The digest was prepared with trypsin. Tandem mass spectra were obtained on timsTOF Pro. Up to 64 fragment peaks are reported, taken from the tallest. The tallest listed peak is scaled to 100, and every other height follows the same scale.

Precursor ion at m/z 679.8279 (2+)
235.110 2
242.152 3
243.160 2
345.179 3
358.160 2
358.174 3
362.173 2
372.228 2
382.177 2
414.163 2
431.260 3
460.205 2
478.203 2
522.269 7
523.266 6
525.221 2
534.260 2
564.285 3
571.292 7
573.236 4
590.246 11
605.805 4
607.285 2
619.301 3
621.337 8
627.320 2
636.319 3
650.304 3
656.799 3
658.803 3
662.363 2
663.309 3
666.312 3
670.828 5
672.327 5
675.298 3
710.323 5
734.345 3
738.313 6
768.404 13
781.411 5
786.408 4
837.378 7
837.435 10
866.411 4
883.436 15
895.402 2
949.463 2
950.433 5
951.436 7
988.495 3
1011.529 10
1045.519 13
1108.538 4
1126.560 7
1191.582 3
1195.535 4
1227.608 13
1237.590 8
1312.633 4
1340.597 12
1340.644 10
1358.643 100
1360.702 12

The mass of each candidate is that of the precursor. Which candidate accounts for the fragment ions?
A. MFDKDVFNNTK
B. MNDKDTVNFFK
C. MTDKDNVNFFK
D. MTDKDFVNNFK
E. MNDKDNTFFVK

D, sequence MTDKDFVNNFK.

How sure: 99%
Labelled peaks: 522.269 [y4] | 621.337 [y5] | 768.404 [y6] | 883.436 [y7] | 1011.529 [y8] | 1126.560 [y9] | 1227.608 [y10] | 738.313 [b6] | 837.378 [b7] | 951.436 [b8] | 866.411 [y7-NH3] | 1108.538 [y9-H2O] | 573.236 [b5-H2O] | 710.323 [a6] | 670.828 [prec-H2O++] | 1358.643 [prec] | 345.179 [internal TDK] | 362.173 [internal DFV] | 460.205 [internal TDKD]